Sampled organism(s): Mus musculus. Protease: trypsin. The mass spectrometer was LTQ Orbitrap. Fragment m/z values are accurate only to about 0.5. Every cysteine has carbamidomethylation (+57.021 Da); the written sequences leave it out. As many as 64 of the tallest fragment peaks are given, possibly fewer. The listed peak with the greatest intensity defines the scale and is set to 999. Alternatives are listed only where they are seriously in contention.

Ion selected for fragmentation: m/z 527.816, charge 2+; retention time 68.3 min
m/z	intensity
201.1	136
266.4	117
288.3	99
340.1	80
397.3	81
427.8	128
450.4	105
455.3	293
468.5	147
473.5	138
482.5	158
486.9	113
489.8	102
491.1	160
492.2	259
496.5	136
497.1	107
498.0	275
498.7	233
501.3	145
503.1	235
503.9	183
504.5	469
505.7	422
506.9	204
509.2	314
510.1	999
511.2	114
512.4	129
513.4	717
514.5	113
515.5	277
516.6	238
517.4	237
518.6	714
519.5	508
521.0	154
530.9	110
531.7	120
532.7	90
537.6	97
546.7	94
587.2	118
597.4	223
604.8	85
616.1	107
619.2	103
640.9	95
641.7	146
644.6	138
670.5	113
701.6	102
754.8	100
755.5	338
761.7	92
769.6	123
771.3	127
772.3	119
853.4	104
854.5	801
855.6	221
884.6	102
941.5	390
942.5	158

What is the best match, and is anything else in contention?
1) ISVNDFIIK[Label:13C(6)] - 0.99

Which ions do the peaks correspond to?
b2+ (201.1) | y7++ (427.8) | precursor-H2O++ (518.6) | y6+ (755.5) | b7-H2O+ (771.3) | y7+ (854.5) | y7+ M+1 (855.6) | y8+ (941.5) | y8+ M+1 (942.5)

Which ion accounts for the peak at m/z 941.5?
At m/z 941.5: y8+, corresponding to the last 8 residues (SVNDFIIK), charge 1+.

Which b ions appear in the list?
b2.